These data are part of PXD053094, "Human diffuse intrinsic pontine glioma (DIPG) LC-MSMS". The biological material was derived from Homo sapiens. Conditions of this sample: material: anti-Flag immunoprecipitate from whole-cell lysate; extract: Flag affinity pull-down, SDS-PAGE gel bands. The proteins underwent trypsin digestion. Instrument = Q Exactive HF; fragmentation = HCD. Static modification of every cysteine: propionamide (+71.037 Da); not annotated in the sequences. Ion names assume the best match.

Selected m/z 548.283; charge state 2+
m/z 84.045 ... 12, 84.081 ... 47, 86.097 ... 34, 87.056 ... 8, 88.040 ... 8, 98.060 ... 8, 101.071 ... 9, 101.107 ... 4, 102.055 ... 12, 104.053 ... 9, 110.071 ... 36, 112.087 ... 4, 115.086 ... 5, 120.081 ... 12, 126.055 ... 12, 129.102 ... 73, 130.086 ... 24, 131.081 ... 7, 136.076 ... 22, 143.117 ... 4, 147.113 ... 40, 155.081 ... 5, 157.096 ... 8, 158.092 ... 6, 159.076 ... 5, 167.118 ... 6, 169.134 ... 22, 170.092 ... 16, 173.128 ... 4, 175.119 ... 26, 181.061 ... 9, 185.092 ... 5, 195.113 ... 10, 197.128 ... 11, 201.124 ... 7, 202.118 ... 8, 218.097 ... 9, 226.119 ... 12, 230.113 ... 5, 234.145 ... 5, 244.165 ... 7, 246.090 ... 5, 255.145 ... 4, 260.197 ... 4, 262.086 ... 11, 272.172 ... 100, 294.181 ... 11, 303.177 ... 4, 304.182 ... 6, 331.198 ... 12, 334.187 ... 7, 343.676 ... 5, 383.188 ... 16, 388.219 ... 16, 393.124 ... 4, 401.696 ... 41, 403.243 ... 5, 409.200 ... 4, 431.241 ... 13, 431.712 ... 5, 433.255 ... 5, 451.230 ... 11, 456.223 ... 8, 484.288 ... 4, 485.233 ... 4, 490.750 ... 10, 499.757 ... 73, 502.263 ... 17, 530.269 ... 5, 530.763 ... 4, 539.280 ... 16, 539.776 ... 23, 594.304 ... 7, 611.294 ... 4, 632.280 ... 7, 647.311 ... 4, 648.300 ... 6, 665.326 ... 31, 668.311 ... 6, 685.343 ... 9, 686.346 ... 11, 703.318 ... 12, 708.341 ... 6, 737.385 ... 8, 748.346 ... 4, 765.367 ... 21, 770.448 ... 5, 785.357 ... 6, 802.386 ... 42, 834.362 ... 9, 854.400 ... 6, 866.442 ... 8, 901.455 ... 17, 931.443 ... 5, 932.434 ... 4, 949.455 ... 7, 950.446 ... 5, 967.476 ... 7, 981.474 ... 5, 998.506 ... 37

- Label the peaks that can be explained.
  84.08  immonium K-17
87.06  immonium N
101.11  immonium K
110.07  immonium H
129.10  y1-18
130.09  y1-17
136.08  immonium Y
147.11  y1
155.08  int. GP
157.10  int. PS-28
167.12  a2
169.13  int. PV-28
185.09  int. PS
195.11  b2
197.13  int. PV
234.15  y2
294.18  b3
331.20  y3
334.19  int. PVH
383.19  b7^2
388.22  y4
401.70  y7^2
403.24  a4
431.24  b4
431.71  b8^2
451.23  y8^2
485.23  y5-17
490.75  y9-18^2
499.76  y9^2
502.26  y5
539.28  parent-18^2
594.30  b5
611.29  int. PVHYN
647.31  y6-18
648.30  y6-17
665.33  y6
668.31  int. PVHYNG
708.34  b6
748.35  b7-17
765.37  b7
785.36  y7-17
802.39  y7
901.46  y8
931.44  b9-18
932.43  b9-17
949.46  b9
981.47  y9-17
998.51  y9

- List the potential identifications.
  PPVHYNGPSK
Reliability: 99%